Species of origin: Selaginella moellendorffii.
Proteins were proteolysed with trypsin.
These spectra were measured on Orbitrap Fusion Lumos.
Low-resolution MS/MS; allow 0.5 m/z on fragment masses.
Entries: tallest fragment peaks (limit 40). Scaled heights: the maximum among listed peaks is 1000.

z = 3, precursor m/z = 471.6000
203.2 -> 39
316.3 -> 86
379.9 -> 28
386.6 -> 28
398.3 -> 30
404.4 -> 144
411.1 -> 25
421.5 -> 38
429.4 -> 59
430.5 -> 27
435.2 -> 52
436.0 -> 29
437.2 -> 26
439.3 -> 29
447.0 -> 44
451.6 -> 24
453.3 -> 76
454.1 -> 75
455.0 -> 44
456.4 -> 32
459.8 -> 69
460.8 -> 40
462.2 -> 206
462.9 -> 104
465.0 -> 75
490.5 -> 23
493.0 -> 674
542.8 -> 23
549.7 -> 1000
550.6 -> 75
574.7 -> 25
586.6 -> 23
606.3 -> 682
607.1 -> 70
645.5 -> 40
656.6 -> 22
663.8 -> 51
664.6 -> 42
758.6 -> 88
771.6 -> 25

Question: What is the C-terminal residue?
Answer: Arginine, written R.

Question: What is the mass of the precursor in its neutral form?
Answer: 1411.778 Da, i.e. (m/z − 1.00728) × 3.

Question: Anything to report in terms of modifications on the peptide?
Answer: Nope.

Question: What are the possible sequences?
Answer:
* SDILDSALLRPGR [0.99]

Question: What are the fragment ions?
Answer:
203.2  b2
316.3  b3 or b6^2
404.4  y11^3
429.4  b4
493.0  y9^2
549.7  y10^2
606.3  y11^2

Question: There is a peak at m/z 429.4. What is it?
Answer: The peak at m/z 429.4 is b4: the first 4 residues (SDIL), charge 1+.

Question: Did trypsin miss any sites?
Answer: Missed sites: 0.

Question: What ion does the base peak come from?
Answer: m/z 549.7 is assigned as y10^2, that is, the last 10 residues (LDSALLRPGR), charge 2+.

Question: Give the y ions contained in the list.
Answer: y9, y10 and y11.